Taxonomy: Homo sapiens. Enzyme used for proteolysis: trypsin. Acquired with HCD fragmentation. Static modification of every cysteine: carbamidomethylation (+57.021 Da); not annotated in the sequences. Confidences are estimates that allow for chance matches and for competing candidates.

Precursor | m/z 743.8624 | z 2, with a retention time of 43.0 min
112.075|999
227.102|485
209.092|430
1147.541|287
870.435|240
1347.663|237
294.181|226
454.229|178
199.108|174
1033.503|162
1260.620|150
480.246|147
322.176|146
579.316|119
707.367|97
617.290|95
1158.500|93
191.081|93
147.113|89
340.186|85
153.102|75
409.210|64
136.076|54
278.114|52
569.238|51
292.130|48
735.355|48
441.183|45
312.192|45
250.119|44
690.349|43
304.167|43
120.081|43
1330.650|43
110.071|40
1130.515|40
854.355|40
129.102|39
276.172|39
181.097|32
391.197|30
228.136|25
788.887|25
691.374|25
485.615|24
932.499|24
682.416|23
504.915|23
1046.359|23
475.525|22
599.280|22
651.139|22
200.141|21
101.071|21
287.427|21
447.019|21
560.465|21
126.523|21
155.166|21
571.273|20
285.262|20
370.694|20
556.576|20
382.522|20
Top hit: (ac)-PSINYYQVADFK
Estimated probability: 99%
Modified residues: acetylation on the N-terminus
Chemical formula: C70H99N15O21
Calculated monoisotopic mass: 1485.7140 Da
Bond coverage: 11 of 11
Protein match: Ribonuclease T2 (RNASET2, O00584)
Protein positions: 158-169
Protein's organism: Homo sapiens
Neutral mass: 1485.710 Da
Order not fixed by the main ion series: none
Fragment annotation: 101.071: immonium Q | 112.075: a1+ | 120.081: immonium F | 129.102: y1-H2O+ | 136.076: immonium Y | 147.113: y1+ | 199.108: a2+ | 200.141: int(IN-CO) | 209.092: b2-H2O+ | 227.102: b2+ | 228.136: int(IN) | 250.119: int(NY-CO) | 276.172: y2-H2O+ | 278.114: int(NY) | 292.130: int(YQ) | 294.181: y2+ | 312.192: a3+ | 322.176: b3-H2O+ | 340.186: b3+ | 391.197: y3-H2O+ | 409.210: y3+ | 454.229: b4+ | 480.246: y4+ | 569.238: int(NYYQ) | 579.316: y5+ | 599.280: b5-H2O+ | 617.290: b5+ | 690.349: y6-NH3+ | 707.367: y6+ | 735.355: parent-NH3++ | 870.435: y7+ | 1033.503: y8+ | 1130.515: y9-NH3+ | 1147.541: y9+ | 1260.620: y10+ | 1347.663: y11+